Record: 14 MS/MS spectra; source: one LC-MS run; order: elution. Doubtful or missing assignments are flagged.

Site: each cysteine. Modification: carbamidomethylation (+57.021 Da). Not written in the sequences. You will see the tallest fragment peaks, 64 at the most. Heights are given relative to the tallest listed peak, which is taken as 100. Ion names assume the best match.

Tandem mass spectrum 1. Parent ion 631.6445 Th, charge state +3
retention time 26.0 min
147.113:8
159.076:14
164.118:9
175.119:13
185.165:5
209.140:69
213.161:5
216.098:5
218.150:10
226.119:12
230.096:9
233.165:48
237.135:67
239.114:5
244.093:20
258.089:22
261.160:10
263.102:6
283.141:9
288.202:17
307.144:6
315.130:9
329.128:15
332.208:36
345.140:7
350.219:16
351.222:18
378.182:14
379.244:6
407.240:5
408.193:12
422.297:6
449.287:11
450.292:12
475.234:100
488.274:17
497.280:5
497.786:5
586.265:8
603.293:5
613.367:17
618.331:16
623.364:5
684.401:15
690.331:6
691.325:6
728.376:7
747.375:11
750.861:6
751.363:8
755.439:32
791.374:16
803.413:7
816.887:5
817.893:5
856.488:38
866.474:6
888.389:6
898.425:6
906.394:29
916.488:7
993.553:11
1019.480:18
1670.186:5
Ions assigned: 147.11 is y1; 218.15 is y2; 233.17 is a2; 261.16 is b2; 315.13 is int(DQA); 329.13 is int(PCA); 378.18 is y3; 475.23 is y4; 586.27 is y5-NH3; 603.29 is y5; 690.33 is y6; 750.86 is y14-NH3++; 751.36 is y14-NH3++ isotope; 791.37 is y7; 816.89 is y15++; 888.39 is y8-H2O; 906.39 is y8; 1019.48 is y9
Hits:
1) LFDQAGNKIDTSQPCAK (near certain)
Molecular formula: C80H129N23O28S; Precursor error: +1.0 ppm; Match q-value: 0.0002

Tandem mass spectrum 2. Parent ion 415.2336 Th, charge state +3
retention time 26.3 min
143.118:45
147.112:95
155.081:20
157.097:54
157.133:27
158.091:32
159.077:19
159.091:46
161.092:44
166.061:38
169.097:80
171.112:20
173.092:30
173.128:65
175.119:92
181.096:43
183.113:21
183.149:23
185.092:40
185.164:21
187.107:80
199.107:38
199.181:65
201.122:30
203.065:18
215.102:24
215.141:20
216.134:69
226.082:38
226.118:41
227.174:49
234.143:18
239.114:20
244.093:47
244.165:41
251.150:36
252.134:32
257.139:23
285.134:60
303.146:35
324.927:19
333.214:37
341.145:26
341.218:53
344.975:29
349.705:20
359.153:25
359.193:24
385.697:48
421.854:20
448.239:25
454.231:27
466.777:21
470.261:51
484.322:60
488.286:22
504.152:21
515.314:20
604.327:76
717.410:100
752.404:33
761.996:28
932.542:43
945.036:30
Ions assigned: 147.11 is y1; 187.11 is a2; 215.10 is b2; 333.21 is y3; 359.15 is int(GVDS); 448.24 is y4; 466.78 is y9++; 604.33 is y6; 717.41 is y7; 932.54 is y9
Hits:
1) VDPSKLGVDSVK (near certain)
Molecular formula: C54H94N14O19; Precursor error: -2.4 ppm; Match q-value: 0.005

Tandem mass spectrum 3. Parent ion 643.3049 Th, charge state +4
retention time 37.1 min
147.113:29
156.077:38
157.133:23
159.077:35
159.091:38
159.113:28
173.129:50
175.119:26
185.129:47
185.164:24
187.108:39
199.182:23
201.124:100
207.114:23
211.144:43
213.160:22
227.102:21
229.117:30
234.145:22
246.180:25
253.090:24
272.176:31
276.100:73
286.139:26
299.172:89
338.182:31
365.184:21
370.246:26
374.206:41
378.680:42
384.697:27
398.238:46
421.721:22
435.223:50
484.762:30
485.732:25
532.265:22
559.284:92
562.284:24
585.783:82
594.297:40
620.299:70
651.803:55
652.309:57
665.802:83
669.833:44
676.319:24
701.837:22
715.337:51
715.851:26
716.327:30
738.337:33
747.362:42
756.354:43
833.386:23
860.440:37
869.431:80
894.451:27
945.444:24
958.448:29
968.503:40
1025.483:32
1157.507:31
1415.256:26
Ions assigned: 159.08 is y2-H2O; 173.13 is a2; 201.12 is b2; 338.18 is b3; 378.68 is b7++; 435.22 is b8++; 484.76 is b9++; 532.27 is b5; 585.78 is b11++; 665.80 is b12++; 715.34 is b13++; 738.34 is b7-H2O; 756.35 is b7; 869.43 is b8; 968.50 is b9
Hits:
1) SLHGHSHIVSDCVISSDGAYALSAS (very likely)
Molecular formula: C108H168N32O39S; Precursor error: +1.5 ppm; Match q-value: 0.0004

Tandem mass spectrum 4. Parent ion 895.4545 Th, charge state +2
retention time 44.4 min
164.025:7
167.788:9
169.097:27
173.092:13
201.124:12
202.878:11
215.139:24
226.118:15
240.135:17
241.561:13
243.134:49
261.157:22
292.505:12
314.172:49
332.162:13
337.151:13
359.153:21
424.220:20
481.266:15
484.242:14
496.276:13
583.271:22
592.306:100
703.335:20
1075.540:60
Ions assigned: 169.10 is int(PA); 173.09 is int(AT); 215.14 is a2; 243.13 is b2; 261.16 is y2; 314.17 is b3; 332.16 is int(PAY); 424.22 is y3; 484.24 is int(PASVE); 583.27 is b6-H2O; 592.31 is y5; 703.34 is y6-H2O; 1075.54 is y10
Hits:
1) LEAATDIPASVEPAYNK as its M+1 isotope (very likely)
Molecular formula: C79H125N19O28; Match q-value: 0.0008

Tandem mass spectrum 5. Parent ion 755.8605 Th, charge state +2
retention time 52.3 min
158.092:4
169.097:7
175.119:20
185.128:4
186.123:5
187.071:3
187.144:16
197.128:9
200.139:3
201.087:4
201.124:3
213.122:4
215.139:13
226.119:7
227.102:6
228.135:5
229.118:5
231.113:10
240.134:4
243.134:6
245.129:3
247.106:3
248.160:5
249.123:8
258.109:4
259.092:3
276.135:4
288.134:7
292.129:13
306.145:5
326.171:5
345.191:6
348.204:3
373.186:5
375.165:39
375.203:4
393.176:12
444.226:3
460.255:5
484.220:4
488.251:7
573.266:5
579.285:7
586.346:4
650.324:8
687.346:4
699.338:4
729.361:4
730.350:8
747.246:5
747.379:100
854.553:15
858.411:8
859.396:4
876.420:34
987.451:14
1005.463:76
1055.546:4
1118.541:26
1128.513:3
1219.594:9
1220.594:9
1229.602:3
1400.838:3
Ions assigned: 158.09 is y1-NH3; 169.10 is int(PA); 175.12 is y1; 187.14 is int(TI-CO); 197.13 is int(TI-H2O); 201.09 is int(AE); 215.14 is int(TI); 226.12 is int(PAG); 227.10 is int(EP); 231.11 is int(FT-H2O); 243.13 is int(IE); 249.12 is int(FT); 259.09 is int(EE); 276.14 is int(AGF); 288.13 is int(GFT-H2O); 292.13 is b3; 306.15 is int(GFT); 373.19 is int(PAGF); 375.17 is b4-H2O; 375.20 is y3; 393.18 is b4; 444.23 is int(PAGFA); 488.25 is b5-H2O; 573.27 is int(PAGFAE); 579.29 is y5; 650.32 is y6; 729.36 is y7-H2O; 730.35 is y7-NH3; 747.38 is y7; 858.41 is y8-H2O; 859.40 is y8-NH3; 876.42 is y8; 987.45 is y9-H2O; 1005.46 is y9; 1118.54 is y10; 1219.59 is y11; 1220.59 is y11 isotope
Hits:
1) SGFTIEEPAGFAER (near certain)
Molecular formula: C67H99N17O23; Precursor error: -2.3 ppm; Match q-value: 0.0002

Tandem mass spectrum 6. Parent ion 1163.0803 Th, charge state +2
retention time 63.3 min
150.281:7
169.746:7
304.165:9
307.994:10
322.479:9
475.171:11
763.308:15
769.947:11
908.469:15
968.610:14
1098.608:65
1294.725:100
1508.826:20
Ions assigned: 1098.61 is y10; 1294.73 is y12; 1508.83 is y14
Hits:
1) AVESGNEEDVPVPASQAAWVLR as its M+1 isotope (toss-up)

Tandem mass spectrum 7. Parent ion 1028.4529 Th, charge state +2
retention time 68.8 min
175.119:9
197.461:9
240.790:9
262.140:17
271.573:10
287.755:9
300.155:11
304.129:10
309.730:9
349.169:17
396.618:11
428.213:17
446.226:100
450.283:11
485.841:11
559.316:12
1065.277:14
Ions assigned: 262.14 is y2; 300.16 is b3; 349.17 is y3; 428.21 is y4-H2O; 446.23 is y4; 559.32 is y5
Hits:
1) ADLEDYDFDNLDAIPSDK (very likely)
Molecular formula: C89H130N20O36; Precursor error: -2.1 ppm; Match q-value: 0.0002

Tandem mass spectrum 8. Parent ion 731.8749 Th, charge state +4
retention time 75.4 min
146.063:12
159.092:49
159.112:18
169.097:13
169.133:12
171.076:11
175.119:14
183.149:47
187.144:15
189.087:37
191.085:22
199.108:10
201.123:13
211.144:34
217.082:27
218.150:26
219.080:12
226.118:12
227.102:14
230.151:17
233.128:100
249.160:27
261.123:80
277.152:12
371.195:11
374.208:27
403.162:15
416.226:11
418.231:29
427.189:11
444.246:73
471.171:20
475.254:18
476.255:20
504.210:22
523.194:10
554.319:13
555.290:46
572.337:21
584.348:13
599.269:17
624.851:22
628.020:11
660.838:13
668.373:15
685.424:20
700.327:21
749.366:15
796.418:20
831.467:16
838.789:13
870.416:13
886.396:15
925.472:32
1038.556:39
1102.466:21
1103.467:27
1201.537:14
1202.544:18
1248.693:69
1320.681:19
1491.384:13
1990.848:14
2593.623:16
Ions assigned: 159.09 is Imm-W; 189.09 is a2; 201.12 is y2-NH3; 217.08 is b2; 218.15 is y2; 371.20 is int(LEQ); 374.21 is int(PYL); 403.16 is b3; 416.23 is int(WTK); 418.23 is y4; 471.17 is int(PEED); 475.25 is int(PYLT); 504.21 is b4; 555.29 is y5; 624.85 is y11++; 668.37 is y6; 925.47 is y8; 1038.56 is y9; 1102.47 is b9; 1103.47 is b9 isotope; 1201.54 is b10; 1202.54 is b10 isotope; 1248.69 is y11
Hits:
1) SEWTKPEEDVPYLTPILEQLHAEAK as its M+1 isotope (near certain)
Molecular formula: C133H203N31O43; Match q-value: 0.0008

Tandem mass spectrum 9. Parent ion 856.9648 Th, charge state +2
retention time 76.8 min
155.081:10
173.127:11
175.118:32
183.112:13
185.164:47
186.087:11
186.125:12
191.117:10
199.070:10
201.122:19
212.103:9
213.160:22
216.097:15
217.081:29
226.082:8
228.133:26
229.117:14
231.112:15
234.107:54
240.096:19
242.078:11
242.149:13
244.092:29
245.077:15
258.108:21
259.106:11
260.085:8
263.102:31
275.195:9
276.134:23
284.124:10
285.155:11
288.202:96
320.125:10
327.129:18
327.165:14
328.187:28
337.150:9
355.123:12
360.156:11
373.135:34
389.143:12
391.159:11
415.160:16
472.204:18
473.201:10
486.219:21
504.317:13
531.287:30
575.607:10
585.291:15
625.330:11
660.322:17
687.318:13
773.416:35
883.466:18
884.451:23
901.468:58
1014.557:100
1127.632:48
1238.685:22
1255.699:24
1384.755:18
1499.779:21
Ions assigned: 175.12 is y1; 185.16 is a2; 201.12 is int(LD-CO); 213.16 is b2; 216.10 is int(QD-CO); 217.08 is int(DE-CO); 229.12 is int(LD); 240.10 is int(EQ-H2O); 242.15 is int(QI); 244.09 is int(QD); 245.08 is int(DE); 258.11 is int(EQ); 288.20 is y2; 328.19 is b3; 355.12 is int(DEQ-H2O); 373.14 is int(DEQ); 486.22 is int(LDEQ); 531.29 is y4; 585.29 is b5; 660.32 is y5; 773.42 is y6; 883.47 is y7-H2O; 884.45 is y7-NH3; 901.47 is y7; 1014.56 is y8; 1127.63 is y9; 1238.69 is y10-NH3; 1255.70 is y10; 1384.76 is y11; 1499.78 is y12
Hits:
1) VLDEQILQLEQDLR as its M+1 isotope (near certain)
Molecular formula: C74H126N20O26; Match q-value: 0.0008

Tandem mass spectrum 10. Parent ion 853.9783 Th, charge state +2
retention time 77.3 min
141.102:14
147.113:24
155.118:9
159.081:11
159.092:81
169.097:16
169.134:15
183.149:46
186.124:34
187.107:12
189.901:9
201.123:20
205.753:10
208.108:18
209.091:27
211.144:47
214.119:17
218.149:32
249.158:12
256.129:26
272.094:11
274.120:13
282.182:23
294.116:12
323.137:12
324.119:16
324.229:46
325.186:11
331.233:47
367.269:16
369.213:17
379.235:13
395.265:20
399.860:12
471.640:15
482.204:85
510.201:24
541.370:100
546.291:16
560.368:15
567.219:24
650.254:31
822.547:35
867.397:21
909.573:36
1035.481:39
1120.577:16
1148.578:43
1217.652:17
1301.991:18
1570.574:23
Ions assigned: 141.10 is int(PA-CO); 147.11 is y1; 159.09 is Imm-W; 169.10 is int(PA); 183.15 is int(LP-CO); 201.12 is y2-NH3; 208.11 is b2-H2O; 209.09 is b2-NH3; 211.14 is int(LP); 218.15 is y2; 256.13 is int(SPA); 282.18 is int(PAL); 323.14 is b3-H2O; 324.12 is b3-NH3; 324.23 is int(LPI); 331.23 is y3; 369.21 is int(ISPA); 379.24 is int(PALP); 395.27 is int(ALPI); 510.20 is b4-NH3; 541.37 is y5; 567.22 is b5-NH3; 822.55 is y8; 867.40 is b8-H2O; 909.57 is y9; 1035.48 is b10-H2O; 1148.58 is b11-H2O
Hits:
1) QPDWGTISPALPILAK (very likely)
Molecular formula: C80H127N19O22; Precursor error: +1.0 ppm; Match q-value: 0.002

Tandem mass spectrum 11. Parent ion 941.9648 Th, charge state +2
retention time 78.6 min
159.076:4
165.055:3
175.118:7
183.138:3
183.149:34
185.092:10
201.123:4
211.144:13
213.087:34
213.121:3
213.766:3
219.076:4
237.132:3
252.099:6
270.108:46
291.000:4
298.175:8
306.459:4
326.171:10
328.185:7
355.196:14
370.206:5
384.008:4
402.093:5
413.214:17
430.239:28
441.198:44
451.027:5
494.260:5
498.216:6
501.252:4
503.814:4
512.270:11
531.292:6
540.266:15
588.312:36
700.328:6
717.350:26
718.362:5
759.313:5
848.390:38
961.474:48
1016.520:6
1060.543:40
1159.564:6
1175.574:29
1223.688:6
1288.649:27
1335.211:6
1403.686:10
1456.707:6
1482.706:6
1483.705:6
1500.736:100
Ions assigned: 159.08 is int(GT); 175.12 is y1; 183.15 is int(PL-CO); 185.09 is int(DP-CO); 211.14 is int(PL); 213.09 is int(DP); 252.10 is b3-H2O; 270.11 is b3; 326.17 is int(DPL); 328.19 is int(IDV); 413.21 is y4-NH3; 430.24 is y4; 441.20 is int(PDID); 531.29 is y5; 540.27 is int(PDIDV); 588.31 is y6; 700.33 is y7-NH3; 717.35 is y7; 848.39 is y8; 961.47 is y9; 1060.54 is y10; 1175.57 is y11; 1288.65 is y12; 1403.69 is y13; 1483.71 is y14-NH3; 1500.74 is y14
Hits:
1) GDPLPDIDVLMEGTPGTR (near certain)
Molecular formula: C80H131N21O29S; Precursor error: +0.4 ppm; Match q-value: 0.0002

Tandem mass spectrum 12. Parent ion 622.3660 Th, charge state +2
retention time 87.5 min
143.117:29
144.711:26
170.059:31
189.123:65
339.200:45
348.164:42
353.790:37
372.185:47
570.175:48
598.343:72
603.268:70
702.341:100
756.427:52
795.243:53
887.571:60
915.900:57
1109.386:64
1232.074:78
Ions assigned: 189.12 is y2; 372.19 is b4; 756.43 is b8
Hits:
1) AGKDLISALVSGL (likely)

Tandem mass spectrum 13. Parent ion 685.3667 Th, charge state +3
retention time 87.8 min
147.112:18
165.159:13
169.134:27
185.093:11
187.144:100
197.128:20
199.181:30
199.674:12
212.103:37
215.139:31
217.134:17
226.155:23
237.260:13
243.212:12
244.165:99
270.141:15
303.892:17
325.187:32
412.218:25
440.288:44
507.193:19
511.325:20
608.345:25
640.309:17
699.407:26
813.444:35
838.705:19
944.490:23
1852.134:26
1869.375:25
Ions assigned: 147.11 is y1; 185.09 is int(SP); 187.14 is a2; 197.13 is b2-H2O; 212.10 is int(PN); 215.14 is b2; 226.16 is y2-H2O; 244.17 is y2; 325.19 is int(PNL); 412.22 is int(ISPN); 440.29 is y4; 511.33 is y5; 608.35 is b6-H2O; 699.41 is y7; 813.44 is y8; 944.49 is y9
Hits:
1) TISPNLLEELMNSTAPVPK (very likely)
Molecular formula: C90H152N22O30S; Precursor error: +0.8 ppm; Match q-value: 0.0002

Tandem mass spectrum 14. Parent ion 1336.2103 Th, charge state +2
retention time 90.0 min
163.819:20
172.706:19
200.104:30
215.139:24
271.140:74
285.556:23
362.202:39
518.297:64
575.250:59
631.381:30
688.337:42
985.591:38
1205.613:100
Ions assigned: 200.10 is b2; 271.14 is b3; 362.20 is y3; 518.30 is y5; 575.25 is int(PSDFQ); 631.38 is y6; 1205.61 is y11
Hits:
1) AQAIAELNGLELEIPSDFQIGVTNK as its M+1 isotope (very likely)
2) AQAIAELN[Deamidated]GLELEIPSDFQIGVTNK (long shot)
Deamidation and a 13C precursor both add about 1 Da.
Molecular formula: C118H192N30O40; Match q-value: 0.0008

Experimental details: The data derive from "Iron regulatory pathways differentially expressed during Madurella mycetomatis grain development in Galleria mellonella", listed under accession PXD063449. This sample is of Madurella mycetomatis origin. Experimental condition: strain: MM55; material: mycelia; treatment: iron limitation; time: 7 days; medium: iron-deplete yeast nitrogen base with glucose and glutamine, pH 6.5; extract: SDS lysate, FASP tryptic digest. Protein cleavage by trypsin. Run on Q Exactive, fragmented with HCD.